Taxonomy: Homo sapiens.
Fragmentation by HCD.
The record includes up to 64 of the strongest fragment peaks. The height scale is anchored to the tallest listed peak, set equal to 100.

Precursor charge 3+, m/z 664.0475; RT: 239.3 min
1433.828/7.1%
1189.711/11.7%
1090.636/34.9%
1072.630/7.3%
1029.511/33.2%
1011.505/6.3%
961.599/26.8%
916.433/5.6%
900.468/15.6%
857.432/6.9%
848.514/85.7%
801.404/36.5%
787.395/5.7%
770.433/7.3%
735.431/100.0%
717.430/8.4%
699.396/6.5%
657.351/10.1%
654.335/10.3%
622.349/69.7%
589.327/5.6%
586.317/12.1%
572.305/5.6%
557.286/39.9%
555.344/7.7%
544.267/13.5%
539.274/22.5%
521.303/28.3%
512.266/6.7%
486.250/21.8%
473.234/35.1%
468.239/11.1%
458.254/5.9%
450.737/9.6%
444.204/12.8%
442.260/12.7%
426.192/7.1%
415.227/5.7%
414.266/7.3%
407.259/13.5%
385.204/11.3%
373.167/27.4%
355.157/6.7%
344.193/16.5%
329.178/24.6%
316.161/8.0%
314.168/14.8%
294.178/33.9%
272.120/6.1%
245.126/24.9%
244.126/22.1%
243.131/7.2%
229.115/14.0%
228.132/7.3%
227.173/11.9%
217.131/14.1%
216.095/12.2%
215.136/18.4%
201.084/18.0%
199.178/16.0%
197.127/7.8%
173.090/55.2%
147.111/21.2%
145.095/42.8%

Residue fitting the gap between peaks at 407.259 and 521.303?
Taking the difference yields 114.044, in agreement with asparagine (N), residue mass 114.043.

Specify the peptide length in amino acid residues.
Length: 18 residues.

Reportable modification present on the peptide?
The answer is no.

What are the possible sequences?
TAAEIAPFVEILLTNLFK
Confidence: 0.99
Other contenders: nothing close

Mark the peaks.
145.095 [a2] | 147.111 [y1] | 173.090 [b2] | 197.127 [int(LT-H2O)] | 199.178 [int(IL-CO)] | 201.084 [int(AE)] | 215.136 [int(LT)] | 216.095 [int(TN)] | 217.131 [int(PF-CO)] | 227.173 [int(IL)] | 228.132 [int(NL)] | 229.115 [int(VE)] | 243.131 [int(EI)] | 244.126 [b3] | 245.126 [int(PF)] | 272.120 [int(AAE)] | 294.178 [y2] | 314.168 [int(AEI)] | 316.161 [int(APF)] | 329.178 [int(LTN)] | 344.193 [int(PFV)] | 355.157 [b4-H2O] | 373.167 [b4] | 385.204 [int(AAEI)] | 407.259 [y3] | 415.227 [int(APFV)] | 442.260 [int(LLTN)] | 458.254 [a5] | 468.239 [b5-H2O] | 473.234 [int(PFVE)] | 486.250 [b5] | 521.303 [y4] | 539.274 [b6-H2O] | 557.286 [b6] | 586.317 [int(PFVEI)] | 622.349 [y5] | 654.335 [b7] | 699.396 [int(PFVEIL)] | 735.431 [y6] | 801.404 [b8] | 848.514 [y7] | 900.468 [b9] | 961.599 [y8] | 1011.505 [b10-H2O] | 1029.511 [b10] | 1072.630 [y9-H2O] | 1090.636 [y9] | 1189.711 [y10] | 1433.828 [y12]

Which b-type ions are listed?
b2, b3, b4, b5, b6, b7, b8, b9 and b10.

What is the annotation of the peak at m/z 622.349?
What appears at m/z 622.349 is y5, namely the last 5 residues (TNLFK), charge 1+.